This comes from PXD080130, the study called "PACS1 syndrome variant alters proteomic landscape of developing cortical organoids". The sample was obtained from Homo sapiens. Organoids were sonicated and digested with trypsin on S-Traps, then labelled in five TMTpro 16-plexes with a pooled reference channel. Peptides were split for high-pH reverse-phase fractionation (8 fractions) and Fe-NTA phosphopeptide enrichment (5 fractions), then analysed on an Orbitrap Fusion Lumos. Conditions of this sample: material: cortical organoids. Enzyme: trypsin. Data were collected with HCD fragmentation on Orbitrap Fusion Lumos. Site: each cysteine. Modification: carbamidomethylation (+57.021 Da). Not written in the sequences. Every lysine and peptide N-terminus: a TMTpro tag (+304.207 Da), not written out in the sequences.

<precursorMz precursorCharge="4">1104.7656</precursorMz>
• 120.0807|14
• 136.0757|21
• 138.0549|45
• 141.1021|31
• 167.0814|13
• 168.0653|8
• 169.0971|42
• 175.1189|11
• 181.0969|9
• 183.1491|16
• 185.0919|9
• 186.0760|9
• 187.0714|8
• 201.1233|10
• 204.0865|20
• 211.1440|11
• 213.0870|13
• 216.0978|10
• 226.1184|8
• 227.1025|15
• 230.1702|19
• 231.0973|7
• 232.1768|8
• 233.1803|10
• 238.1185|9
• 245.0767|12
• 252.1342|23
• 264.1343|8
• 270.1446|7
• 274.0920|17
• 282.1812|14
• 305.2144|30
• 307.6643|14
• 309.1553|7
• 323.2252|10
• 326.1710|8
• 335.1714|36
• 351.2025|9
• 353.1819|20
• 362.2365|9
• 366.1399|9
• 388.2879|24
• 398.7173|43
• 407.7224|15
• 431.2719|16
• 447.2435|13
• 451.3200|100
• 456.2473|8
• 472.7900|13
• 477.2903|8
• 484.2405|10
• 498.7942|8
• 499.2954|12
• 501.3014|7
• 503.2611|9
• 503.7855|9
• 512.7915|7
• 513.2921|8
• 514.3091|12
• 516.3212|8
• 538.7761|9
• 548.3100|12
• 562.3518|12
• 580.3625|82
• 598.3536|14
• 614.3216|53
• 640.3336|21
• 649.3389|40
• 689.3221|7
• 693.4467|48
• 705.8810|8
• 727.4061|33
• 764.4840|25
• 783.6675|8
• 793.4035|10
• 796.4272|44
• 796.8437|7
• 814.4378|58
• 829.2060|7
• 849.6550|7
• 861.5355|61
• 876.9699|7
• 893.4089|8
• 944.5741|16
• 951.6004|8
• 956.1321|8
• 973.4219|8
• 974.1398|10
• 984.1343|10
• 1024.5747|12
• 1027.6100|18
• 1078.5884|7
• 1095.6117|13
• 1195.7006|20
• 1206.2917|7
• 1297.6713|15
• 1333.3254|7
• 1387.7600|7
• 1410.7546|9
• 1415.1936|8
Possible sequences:
#1 GHDLSPLASDILTNTS(ph)GSM(ox)DEGDDYLPATT(ph)PALEK: very low, 20%
#2 GHDLSPLASDILTNTSGS(ph)M(ox)DEGDDYLPATT(ph)PALEK: very low, 20%
#3 GHDLSPLASDILTNTSGSM(ox)DEGDDYLPAT(ph)T(ph)PALEK: very low, 15%
#4 GHDLSPLASDILT(ph)NTSGSM(ox)DEGDDYLPATT(ph)PALEK: very low, 15%
Too few site-determining ions to place the modification firmly.
Observed mass: 4415.033 Da
Interpreted peaks (best match): {"136.08": "Imm-Y", "141.10": "int(PA-CO)", "167.08": "int(SP-H2O)", "169.10": "int(PA)", "183.15": "int(PL-CO)", "185.09": "int(SP)", "187.07": "int(EG)", "201.12": "int(LS)", "211.14": "int(PL)", "216.10": "int(TN)", "245.08": "int(DE)", "252.13": "int(PAT-H2O)", "270.14": "int(PAT)", "282.18": "int(PLA)", "305.21": "tag ion", "307.66": "b3++", "362.24": "b1", "398.72": "b5-H2O++", "407.72": "b5++", "431.27": "y5++", "447.24": "b6-H2O++", "451.32": "y1", "456.25": "b6++", "472.79": "y6-H3PO4++", "484.24": "int(PLASD)", "499.30": "b2", "503.79": "b7-H2O++", "512.79": "b7++", "513.29": "b7++ isotope", "548.31": "b8++", "562.35": "y2-H2O", "580.36": "y2", "614.32": "b3", "640.33": "b10-H2O++", "649.34": "b10++", "693.45": "y3", "705.88": "b11++", "727.41": "b4", "764.48": "y4", "796.43": "b5-H2O", "814.44": "b5", "861.54": "y5", "944.57": "y6-H3PO4", "1024.57": "b7", "1095.61": "b8", "1297.67": "b10", "1410.75": "b11"}